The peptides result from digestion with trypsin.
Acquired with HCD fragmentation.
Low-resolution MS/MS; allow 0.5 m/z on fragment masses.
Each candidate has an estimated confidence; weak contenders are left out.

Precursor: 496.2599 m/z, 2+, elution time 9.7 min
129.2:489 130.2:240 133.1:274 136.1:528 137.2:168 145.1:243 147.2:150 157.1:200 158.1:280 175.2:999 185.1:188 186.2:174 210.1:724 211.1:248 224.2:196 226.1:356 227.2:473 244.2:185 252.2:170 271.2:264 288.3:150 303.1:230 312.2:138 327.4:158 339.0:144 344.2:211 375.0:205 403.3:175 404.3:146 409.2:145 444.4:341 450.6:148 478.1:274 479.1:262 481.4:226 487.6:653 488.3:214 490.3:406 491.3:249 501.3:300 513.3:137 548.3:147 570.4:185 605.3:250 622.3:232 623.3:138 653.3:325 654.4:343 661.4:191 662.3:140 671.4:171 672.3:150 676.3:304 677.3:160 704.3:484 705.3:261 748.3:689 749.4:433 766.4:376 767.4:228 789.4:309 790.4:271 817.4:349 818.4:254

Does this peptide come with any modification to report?
The answer is yes: carbamidomethylation on C4.

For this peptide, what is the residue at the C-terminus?
Arginine, R.

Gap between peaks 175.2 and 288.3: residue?
Delta = 113.1; match: leucine or isoleucine (L/I) (residue mass 113.1).

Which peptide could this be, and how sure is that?
SRSC[Carbamidomethyl]GGVLR 99%

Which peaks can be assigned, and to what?
175.2 [y1], 288.3 [y2], 444.4 [y4], 501.3 [y5], 661.4 [y6], 748.3 [y7], 244.2 [b2], 548.3 [b5], 605.3 [b6], 704.3 [b7], 817.4 [b8], 157.1 [y1-H2O], 158.1 [y1-NH3], 271.2 [y2-NH3], 226.1 [b2-H2O], 227.2 [b2-NH3], 487.6 [prec-H2O++], 705.3 [b7 13C], 749.4 [y7 13C]

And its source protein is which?
Carbohydrate-binding protein AWN (P26776), residues 26 to 34; the same sequence is also encoded elsewhere (other genes: 12).